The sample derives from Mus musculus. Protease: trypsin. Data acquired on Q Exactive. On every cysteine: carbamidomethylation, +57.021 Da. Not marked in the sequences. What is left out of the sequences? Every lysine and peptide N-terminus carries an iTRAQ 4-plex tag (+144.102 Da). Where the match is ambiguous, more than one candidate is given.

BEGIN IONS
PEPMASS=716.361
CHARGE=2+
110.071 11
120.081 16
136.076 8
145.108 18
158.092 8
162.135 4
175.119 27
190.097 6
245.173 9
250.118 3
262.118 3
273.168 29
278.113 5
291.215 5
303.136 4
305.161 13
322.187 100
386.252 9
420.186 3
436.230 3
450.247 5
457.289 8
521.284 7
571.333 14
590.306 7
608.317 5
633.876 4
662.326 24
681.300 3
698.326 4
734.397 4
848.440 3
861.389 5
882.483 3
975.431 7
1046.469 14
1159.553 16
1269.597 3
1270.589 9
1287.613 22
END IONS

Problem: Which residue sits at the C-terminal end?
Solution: Arginine, written R.

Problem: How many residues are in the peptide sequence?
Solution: A total of 10 residues.

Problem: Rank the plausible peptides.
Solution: QLANYNFDFR (0.99)

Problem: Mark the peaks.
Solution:
* 175.12 = y_1
* 322.19 = y_2
* 698.33 = y_5
* 861.39 = y_6
* 975.43 = y_7
* 1046.47 = y_8
* 1159.55 = y_9
* 273.17 = b_1
* 386.25 = b_2
* 457.29 = b_3
* 571.33 = b_4
* 734.40 = b_5
* 848.44 = b_6
* 158.09 = y_1-NH3
* 305.16 = y_2-NH3
* 420.19 = y_3-NH3
* 681.30 = y_5-NH3
* 245.17 = a_1
* 250.12 = int(NY-CO)
* 262.12 = int(NF)
* 278.11 = int(NY)
* 120.08 = imm(F)
* 136.08 = imm(Y)
* 145.11 = intact tag

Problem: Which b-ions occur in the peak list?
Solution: b1, b2, b3, b4, b5 and b6.

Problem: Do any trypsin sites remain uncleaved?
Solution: Count: 0.

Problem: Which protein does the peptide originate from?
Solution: Phosphatidylserine lipase ABHD16A (Abhd16a, Q9Z1Q2), residues 145 to 154.

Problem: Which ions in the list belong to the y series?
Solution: y1, y2, y5, y6, y7, y8 and y9.